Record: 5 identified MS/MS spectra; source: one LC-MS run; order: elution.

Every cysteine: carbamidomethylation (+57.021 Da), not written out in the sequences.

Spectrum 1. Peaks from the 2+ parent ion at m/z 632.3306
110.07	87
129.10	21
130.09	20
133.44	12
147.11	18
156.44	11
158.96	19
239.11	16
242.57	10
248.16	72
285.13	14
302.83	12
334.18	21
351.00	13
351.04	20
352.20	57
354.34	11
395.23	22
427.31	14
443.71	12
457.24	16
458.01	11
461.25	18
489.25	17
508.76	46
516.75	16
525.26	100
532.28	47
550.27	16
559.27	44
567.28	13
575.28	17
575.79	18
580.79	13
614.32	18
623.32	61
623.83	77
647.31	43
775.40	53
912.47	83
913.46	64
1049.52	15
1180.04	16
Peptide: LTHHKDHFTK (99%)
Calculated monoisotopic mass: 1262.6520 Da | Bonds covered: 9 of 9 | Observed mass: 1262.647 Da | Residues the ladder does not order: none
Labelled peaks:
y8++	525.26
immonium H	110.07
y7	912.47
prec-NH3++	623.83
y2	248.16
prec-H2O++	623.32
b3	352.20
y6	775.40
y4	532.28
b8++	508.76
b9++	559.27
y5	647.31
y3	395.23
y1-H2O	129.10
b3-H2O	334.18
y1-NH3	130.09
y9++	575.79
y1	147.11
b4	489.25
b9-H2O++	550.27
internal-TH	239.11
y8-NH3++	516.75
y8	1049.52
internal-HF	285.13
y9-NH3++	567.28

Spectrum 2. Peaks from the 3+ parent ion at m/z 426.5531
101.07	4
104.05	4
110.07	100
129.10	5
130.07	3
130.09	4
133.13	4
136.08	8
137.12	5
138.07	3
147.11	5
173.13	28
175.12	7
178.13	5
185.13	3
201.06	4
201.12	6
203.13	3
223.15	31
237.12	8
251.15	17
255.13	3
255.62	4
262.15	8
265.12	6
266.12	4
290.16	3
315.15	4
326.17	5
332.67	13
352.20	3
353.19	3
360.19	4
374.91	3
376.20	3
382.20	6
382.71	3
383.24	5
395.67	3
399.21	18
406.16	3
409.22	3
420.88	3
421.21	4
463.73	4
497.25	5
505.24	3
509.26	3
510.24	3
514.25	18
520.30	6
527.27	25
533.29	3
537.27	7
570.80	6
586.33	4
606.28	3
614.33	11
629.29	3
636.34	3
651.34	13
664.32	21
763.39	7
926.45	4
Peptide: HITYVHQHSR (99%)
Calculated monoisotopic mass: 1276.6425 Da | Bonds covered: 9 of 9 | Observed mass: 1276.637 Da | Residues the ladder does not order: none
Labelled peaks:
immonium H	110.07
a2	223.15
y4	527.27
y5	664.32
y8++	514.25
y3	399.21
b2	251.15
y5++	332.67
b5	614.33
immonium Y	136.08
y2	262.15
y6	763.39
y1	175.12
internal-TY	265.12
y6++	382.20
y9++	570.80
b4-H2O	497.25
y7++	463.73
y7	926.45
a5	586.33
y4-NH3++	255.62
immonium Q	101.07
prec-NH3+++ 13C	421.21
internal-HQ	266.12
y4-NH3	510.24
prec-NH3+++	420.88
y4-H2O	509.26
y4-H2O++	255.13
b6++	376.20
b3	352.20

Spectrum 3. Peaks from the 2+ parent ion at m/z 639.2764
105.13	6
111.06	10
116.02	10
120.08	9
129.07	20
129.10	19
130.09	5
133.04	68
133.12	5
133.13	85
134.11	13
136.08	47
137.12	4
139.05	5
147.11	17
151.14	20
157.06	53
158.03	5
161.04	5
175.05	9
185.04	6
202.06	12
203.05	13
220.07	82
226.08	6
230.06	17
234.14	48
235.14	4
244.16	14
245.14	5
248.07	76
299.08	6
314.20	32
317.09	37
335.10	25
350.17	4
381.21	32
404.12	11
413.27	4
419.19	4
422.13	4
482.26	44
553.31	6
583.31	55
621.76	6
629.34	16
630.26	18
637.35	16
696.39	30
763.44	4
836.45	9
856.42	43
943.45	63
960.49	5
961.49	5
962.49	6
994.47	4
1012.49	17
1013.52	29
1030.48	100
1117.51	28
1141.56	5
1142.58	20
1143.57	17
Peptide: CSSSCLTTFSK (99%)
Calculated monoisotopic mass: 1276.5428 Da | Bonds covered: 10 of 10 | Observed mass: 1276.538 Da | Residues the ladder does not order: none
Labelled peaks:
y9	1030.48
a2	220.07
b2	248.07
a1	133.04
y8	943.45
y5	583.31
y2	234.14
y4	482.26
y7	856.42
b3-H2O	317.09
y3	381.21
y6	696.39
y10	1117.51
b3	335.10
y1-H2O	129.10
prec-H2O++	630.26
b2-H2O	230.06
y1	147.11
b4-H2O	404.12
immonium F	120.08
y1-NH3	130.09
internal-TTF	350.17
b4	422.13

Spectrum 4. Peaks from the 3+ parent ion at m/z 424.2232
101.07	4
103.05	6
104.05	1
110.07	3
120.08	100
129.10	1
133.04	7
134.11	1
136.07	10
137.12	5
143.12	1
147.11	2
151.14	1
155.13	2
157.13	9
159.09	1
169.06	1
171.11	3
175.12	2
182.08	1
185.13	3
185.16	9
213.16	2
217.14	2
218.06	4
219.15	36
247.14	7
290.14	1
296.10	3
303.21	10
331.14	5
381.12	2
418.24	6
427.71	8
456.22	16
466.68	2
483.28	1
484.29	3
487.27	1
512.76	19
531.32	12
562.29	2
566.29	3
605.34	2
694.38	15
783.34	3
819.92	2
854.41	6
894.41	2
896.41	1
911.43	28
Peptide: FVIGCYLDRK (99%)
Calculated monoisotopic mass: 1269.6540 Da | Bonds covered: 9 of 9 | Observed mass: 1269.648 Da | Residues the ladder does not order: none
Labelled peaks:
immonium F	120.08
a2	219.15
y7	911.43
y8++	512.76
y7++	456.22
y5	694.38
y4	531.32
y2	303.21
immonium Y	136.07
internal-VI-CO	185.16
y6++	427.71
immonium C(cam)	133.04
b2	247.14
y6	854.41
y3	418.24
internal-IGC	331.14
internal-GC	218.06
internal-IG	171.11
internal-VI	213.16
internal-GCY	381.12
y7-NH3	894.41
y1	147.11
y9++	562.29
internal-IG-CO	143.12
y1-H2O	129.10

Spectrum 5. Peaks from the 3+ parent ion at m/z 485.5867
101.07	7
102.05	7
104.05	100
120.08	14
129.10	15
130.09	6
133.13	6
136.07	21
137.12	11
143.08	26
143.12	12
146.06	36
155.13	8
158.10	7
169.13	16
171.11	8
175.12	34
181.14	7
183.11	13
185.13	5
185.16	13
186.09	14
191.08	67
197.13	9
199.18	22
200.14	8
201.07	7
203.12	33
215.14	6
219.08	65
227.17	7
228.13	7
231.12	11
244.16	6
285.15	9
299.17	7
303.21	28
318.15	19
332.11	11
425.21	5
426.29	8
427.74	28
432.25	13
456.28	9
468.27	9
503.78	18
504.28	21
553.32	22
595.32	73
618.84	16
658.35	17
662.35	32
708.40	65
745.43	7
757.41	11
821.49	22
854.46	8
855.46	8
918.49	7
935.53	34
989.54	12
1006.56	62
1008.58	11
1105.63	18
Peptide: MSMVANLLYEKR (99%)
Calculated monoisotopic mass: 1453.7421 Da | Bonds covered: 11 of 11 | Observed mass: 1453.738 Da | Residues the ladder does not order: none
Labelled peaks:
immonium M	104.05
y4	595.32
a2	191.08
y5	708.40
b2	219.08
y8	1006.56
y1	175.12
y7	935.53
internal-MV-CO	203.12
y11++	662.35
y2	303.21
y6	821.49
internal-LL-CO	199.18
y9++	553.32
y8++ 13C	504.28
immonium Y	136.07
internal-SMV	318.15
y8++	503.78
y9	1105.63
y10++	618.84
internal-AN	186.09
y3	432.25
y8-NH3	989.54
internal-VA-CO	143.12
internal-MV	231.12
b3-H2O	332.11
internal-VAN	285.15
y7++	468.27
internal-VA	171.11
internal-NL-CO	200.14
immonium E	102.05
internal-ANL	299.17
internal-LL	227.17
b2-H2O	201.07
y7-NH3	918.49
internal-NL	228.13

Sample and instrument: The sample was sourced from Homo sapiens. Sample conditions: extract: whole proteome; method: triplex SILAC (light/medium/heavy), basic reversed-phase fractionation, Q Exactive; silac mix: light lenalidomide 1 uM, medium lenalidomide 10 uM, heavy DMSO; fraction: 21. Ions fragmented via HCD.